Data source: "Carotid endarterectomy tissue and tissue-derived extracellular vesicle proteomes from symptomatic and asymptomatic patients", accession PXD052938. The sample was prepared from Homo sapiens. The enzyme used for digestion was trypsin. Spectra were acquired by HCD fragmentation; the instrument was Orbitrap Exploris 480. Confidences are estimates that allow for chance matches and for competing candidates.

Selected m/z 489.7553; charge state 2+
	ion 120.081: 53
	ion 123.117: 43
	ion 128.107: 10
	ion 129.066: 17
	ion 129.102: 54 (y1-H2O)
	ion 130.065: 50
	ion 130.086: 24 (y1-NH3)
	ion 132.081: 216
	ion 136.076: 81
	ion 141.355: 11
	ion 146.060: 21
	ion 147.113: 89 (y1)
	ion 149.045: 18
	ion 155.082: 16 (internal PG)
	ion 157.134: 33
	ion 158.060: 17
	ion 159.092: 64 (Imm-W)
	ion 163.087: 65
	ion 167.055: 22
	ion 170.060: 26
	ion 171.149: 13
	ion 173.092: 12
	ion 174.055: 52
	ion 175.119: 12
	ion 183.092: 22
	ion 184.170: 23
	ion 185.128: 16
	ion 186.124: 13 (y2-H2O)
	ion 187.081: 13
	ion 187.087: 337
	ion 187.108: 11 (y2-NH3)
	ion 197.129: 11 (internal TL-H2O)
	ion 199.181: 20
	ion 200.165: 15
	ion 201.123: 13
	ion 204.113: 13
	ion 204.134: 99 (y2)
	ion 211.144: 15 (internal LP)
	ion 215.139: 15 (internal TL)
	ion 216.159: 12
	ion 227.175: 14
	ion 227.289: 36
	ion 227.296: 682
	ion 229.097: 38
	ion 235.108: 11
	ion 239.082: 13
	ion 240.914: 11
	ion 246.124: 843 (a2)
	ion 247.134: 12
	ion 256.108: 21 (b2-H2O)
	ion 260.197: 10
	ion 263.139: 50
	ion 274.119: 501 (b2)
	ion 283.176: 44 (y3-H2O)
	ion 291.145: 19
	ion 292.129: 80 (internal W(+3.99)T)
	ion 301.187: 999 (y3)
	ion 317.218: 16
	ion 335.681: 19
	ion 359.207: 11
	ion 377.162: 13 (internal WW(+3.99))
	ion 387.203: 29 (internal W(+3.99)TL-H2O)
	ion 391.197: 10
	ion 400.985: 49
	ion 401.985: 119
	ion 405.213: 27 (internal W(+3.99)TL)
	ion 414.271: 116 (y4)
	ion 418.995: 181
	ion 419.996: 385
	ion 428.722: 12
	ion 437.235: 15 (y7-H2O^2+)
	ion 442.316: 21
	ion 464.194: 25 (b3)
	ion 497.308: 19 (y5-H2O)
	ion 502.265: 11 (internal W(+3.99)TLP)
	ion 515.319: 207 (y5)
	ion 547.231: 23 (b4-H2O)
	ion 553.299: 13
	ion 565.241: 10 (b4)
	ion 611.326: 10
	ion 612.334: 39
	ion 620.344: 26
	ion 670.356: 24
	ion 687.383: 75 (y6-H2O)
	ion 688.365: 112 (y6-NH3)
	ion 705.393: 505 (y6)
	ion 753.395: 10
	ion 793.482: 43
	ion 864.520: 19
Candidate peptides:
  SWW(+3.99)TLPGK [highly likely]
Mods: oxidation to kynurenine on W3
Elemental formula: C47H67N11O12
Precursor error: -1.0 ppm
Protein: Epithelial membrane protein 3 (EMP3, P54852)
Location: 27-34